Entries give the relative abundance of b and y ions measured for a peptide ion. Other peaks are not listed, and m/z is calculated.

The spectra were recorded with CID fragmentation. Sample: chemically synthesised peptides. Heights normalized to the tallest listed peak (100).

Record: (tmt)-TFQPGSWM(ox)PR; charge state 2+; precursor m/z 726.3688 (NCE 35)
1277.619;2% = b9
1180.566;20% = b8
1121.520;20% = y9
1033.530;12% = b7
974.451;16% = y8
847.451;31% = b6
846.393;72% = y7
760.419;5% = b5
749.340;4% = y6
703.398;2% = b4
692.318;2% = y5
606.345;100% = b3
605.286;7% = y4
478.286;22% = b2
419.207;2% = y3
331.218;19% = b1
272.172;6% = y2

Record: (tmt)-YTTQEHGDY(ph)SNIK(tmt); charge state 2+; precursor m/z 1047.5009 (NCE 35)
1718.726;9% = b12
1701.768;4% = y12
1605.642;4% = b11
1600.721;3% = y11
1491.599;1% = b10
1404.567;2% = b9
1371.614;1% = y9
1242.572;15% = y8
1161.537;29% = b8
1105.513;16% = y7
989.489;100% = b6
933.464;25% = y5
859.867;2% = b12(2+)
852.430;23% = b5
851.388;5% = y12(2+)
803.325;4% = b11(2+)
800.864;3% = y11(2+)
750.340;2% = y10(2+)
746.303;2% = b10(2+)
723.387;9% = b4
702.787;1% = b9(2+)
690.435;6% = y4
603.403;4% = y3
595.329;3% = b3
581.272;2% = b8(2+)
494.281;3% = b2
489.360;5% = y2
393.234;3% = b1
376.276;25% = y1

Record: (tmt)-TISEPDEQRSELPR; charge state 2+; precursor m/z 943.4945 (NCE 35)
1711.870;10% = b13
1614.817;15% = b12
1555.771;2% = y13
1501.733;38% = b11
1442.687;3% = y12
1372.691;2% = b10
1355.655;3% = y11
1285.659;8% = b9
1226.612;52% = y10
1129.560;6% = y9
1014.533;81% = y8
1001.499;25% = b7
885.490;28% = y7
872.456;100% = b6
856.439;35% = b13(2+)
807.912;17% = b12(2+)
778.389;4% = y13(2+)
757.432;4% = y6
751.370;9% = b11(2+)
721.847;7% = y12(2+)
678.331;3% = y11(2+)
660.377;66% = b4
643.333;1% = b9(2+)
613.810;16% = y10(2+)
601.330;14% = y5
531.334;9% = b3
514.298;3% = y4
507.770;5% = y8(2+)
444.302;14% = b2
443.249;3% = y7(2+)
385.256;13% = y3
331.218;7% = b1
272.172;1% = y2

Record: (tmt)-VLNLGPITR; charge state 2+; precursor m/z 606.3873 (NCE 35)
1037.656;22% = b8
936.608;31% = b7
883.536;100% = y8
823.524;3% = b6
770.452;42% = y7
726.471;76% = b5
669.450;34% = b4
656.409;20% = y6
556.366;43% = b3
543.325;38% = y5
486.303;10% = y4
442.323;24% = b2
329.239;49% = b1
328.708;4% = y6(2+)
276.167;3% = y2
175.119;4% = y1

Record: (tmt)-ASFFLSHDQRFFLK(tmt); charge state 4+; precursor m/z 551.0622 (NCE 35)
913.483;1% = b13(2+)
882.492;10% = b6
833.967;2% = y11(2+)
795.460;15% = b5
783.497;5% = y4
760.433;17% = y10(2+)
703.891;80% = y9(2+)
682.376;51% = b4
660.375;47% = y8(2+)
636.428;4% = y3
634.347;2% = y13(3+)
631.822;2% = b9(2+)
609.324;4% = b13(3+)
605.337;1% = y12(3+)
591.845;22% = y7(2+)
571.630;7% = b12(3+)
567.793;39% = b8(2+)
556.314;1% = y11(3+)
535.308;42% = b3
534.332;100% = y6(2+)
522.607;8% = b11(3+)
510.279;8% = b7(2+)
507.291;15% = y10(3+)
489.360;13% = y2
473.584;6% = b10(3+)
470.303;6% = y5(2+)
469.596;19% = y9(3+)
440.586;34% = y8(3+)
388.239;3% = b2
376.276;14% = y1
313.871;2% = y5(3+)
301.207;1% = b1

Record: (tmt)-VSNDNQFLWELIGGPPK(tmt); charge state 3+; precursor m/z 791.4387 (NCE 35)
1802.927;3% = b14
1462.716;2% = b10
1333.674;4% = b9
1147.594;20% = b8
1039.635;1% = y8
1034.510;5% = b7
910.592;1% = y7
887.442;5% = b6
864.488;3% = y13(2+)
797.508;4% = y6
759.383;5% = b5
743.437;1% = y11(2+)
684.424;51% = y5
669.903;2% = y10(2+)
645.341;2% = b4
627.403;50% = y4
613.361;1% = y9(2+)
570.381;100% = y3
520.321;1% = y8(2+)
473.328;4% = y2
399.258;1% = y6(2+)
376.276;10% = y1
329.239;7% = b1
285.694;6% = y3(2+)

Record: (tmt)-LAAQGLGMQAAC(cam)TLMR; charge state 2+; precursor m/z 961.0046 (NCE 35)
1746.890;20% = b15
1615.850;5% = b14
1578.755;71% = y15
1507.718;51% = y14
1502.766;6% = b13
1436.681;44% = y13
1401.718;10% = b12
1308.622;94% = y12
1251.601;33% = y11
1241.687;24% = b11
1170.650;32% = b10
1138.517;100% = y10
1099.613;33% = b9
1081.495;23% = y9
971.555;19% = b8
950.455;20% = y8
840.514;38% = b7
822.396;34% = y7
789.881;12% = y15(2+)
783.493;60% = b6
754.363;2% = y14(2+)
751.359;23% = y6
718.844;4% = y13(2+)
680.322;14% = y5
670.409;41% = b5
626.304;4% = y11(2+)
613.387;61% = b4
569.762;5% = y10(2+)
541.251;4% = y9(2+)
520.291;11% = y4
485.328;42% = b3
419.243;5% = y3
414.291;65% = b2
343.254;46% = b1
306.159;2% = y2

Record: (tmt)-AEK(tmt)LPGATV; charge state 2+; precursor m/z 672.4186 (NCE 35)
1125.703;6% = b7
1054.666;2% = b6
1043.630;12% = y8
997.645;1% = b5
914.587;20% = y7
900.592;78% = b4
787.508;34% = b3
613.879;70% = b8(2+)
563.355;100% = b7(2+)
557.329;7% = y6
527.837;85% = b6(2+)
499.326;8% = b5(2+)
450.800;95% = b4(2+)
444.245;32% = y5
430.250;22% = b2
301.207;9% = b1
219.134;2% = y2

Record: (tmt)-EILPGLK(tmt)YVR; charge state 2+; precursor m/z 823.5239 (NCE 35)
1471.929;11% = b9
1372.860;3% = b8
1287.835;24% = y9
1209.797;2% = b7
1174.751;34% = y8
1061.667;100% = y7
964.614;6% = y6
907.593;2% = y5
852.539;2% = b6
794.509;8% = y4
739.455;2% = b5
736.468;13% = b9(2+)
686.934;9% = b8(2+)
682.434;2% = b4
644.421;10% = y9(2+)
605.402;5% = b7(2+)
587.879;5% = y8(2+)
585.381;53% = b3
531.337;12% = y7(2+)
472.297;49% = b2
437.251;2% = y3
359.213;36% = b1

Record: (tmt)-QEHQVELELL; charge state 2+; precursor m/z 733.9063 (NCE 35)
1093.584;3% = b7
980.500;4% = b6
851.457;6% = b5
752.389;3% = b4
715.424;1% = y6
668.359;55% = b9(2+)
624.330;3% = b3
611.817;100% = b8(2+)
547.296;16% = b7(2+)
490.754;16% = b6(2+)
487.271;1% = b2
426.232;3% = b5(2+)

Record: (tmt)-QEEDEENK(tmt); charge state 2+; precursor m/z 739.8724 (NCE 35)
1121.516;30% = y7
1103.469;16% = b7
992.473;22% = y6
989.426;21% = b6
863.431;19% = y5
860.383;21% = b5
748.404;50% = y4
731.341;100% = b4
619.361;22% = y3
616.314;14% = b3
490.319;28% = y2
487.271;20% = b2
376.276;11% = y1
358.229;12% = b1

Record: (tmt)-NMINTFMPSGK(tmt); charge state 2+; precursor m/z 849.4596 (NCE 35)
1354.706;6% = y10
1322.643;1% = b10
1265.622;2% = b9
1223.666;13% = y9
1110.582;34% = y8
1081.537;51% = b7
996.539;16% = y7
950.497;38% = b6
895.491;21% = y6
803.428;19% = b5
748.422;38% = y5
702.381;22% = b4
617.382;100% = y4
588.338;23% = b3
520.329;5% = y3
475.254;28% = b2
448.249;2% = y6(2+)
433.297;8% = y2
376.276;6% = y1
344.213;18% = b1

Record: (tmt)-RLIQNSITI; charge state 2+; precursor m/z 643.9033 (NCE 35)
1155.705;3% = b8
1054.657;30% = b7
941.573;12% = b6
854.541;4% = b5
740.498;6% = b4
612.439;9% = b3
578.356;100% = b8(2+)
547.309;3% = y5
527.832;61% = b7(2+)
499.355;2% = b2
471.290;63% = b6(2+)
427.774;10% = b5(2+)
386.271;3% = b1
370.753;3% = b4(2+)
233.150;8% = y2